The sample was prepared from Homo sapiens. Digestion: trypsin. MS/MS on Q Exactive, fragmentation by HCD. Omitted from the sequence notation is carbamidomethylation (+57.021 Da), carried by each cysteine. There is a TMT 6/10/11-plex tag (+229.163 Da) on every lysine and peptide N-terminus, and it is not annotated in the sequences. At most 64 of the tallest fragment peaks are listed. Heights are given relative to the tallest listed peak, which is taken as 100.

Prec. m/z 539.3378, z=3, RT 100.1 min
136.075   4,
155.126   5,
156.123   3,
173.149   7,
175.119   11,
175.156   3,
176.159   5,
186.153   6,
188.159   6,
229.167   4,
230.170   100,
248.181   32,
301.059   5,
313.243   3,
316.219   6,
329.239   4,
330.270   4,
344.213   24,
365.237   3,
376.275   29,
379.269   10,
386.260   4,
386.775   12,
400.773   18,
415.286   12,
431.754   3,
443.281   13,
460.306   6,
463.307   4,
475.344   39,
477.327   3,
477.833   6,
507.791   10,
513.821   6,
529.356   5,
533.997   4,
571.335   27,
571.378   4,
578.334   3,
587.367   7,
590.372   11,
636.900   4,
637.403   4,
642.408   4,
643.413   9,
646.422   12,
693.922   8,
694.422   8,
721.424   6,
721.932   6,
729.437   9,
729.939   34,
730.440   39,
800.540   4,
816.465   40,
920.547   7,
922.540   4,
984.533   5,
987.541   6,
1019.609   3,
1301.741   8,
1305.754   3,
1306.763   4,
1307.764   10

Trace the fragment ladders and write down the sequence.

With m/z 539.3378 and charge 3+, the precursor has a neutral mass of 1614.992 Da.

y series, C-terminal residue first, counted from water plus a proton (19.018):
y1 376.275: +357.257 = K(+229.16)
y2 475.344: +99.069 = V
y3 590.372: +115.028 = D
y5 816.465: +226.093 = a gap, perhaps E + P
From the final y ion to the whole peptide (MH+): 799.53 = an open gap

b series read N-terminus first; origin at a proton (1.007):
b1 344.213: +343.206 = N with the terminal +229.16
b2 443.281: +99.068 = V
b3 800.540: +357.259 = K(+229.16)

Result: NVK[226.093 Da]DVK, incomplete where a mass is shown.

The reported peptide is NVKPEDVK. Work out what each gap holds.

PE accounts for the 226.093 gap (calc. 226.095).
Calculated mass 1614.991 Da; observed 1614.992 Da.

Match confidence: 0.99
Fragment ions: 376.275 is y1 | 475.344 is y2 | 590.372 is y3 | 816.465 is y5 | 587.367 is y6++ | 636.900 is y7++ | 344.213 is b1 | 443.281 is b2 | 800.540 is b3 | 400.773 is b3++ | 513.821 is b5++ | 571.335 is b6++ | 316.219 is a1 | 415.286 is a2 | 230.170 is whole tag | 637.403 is y7++ iso1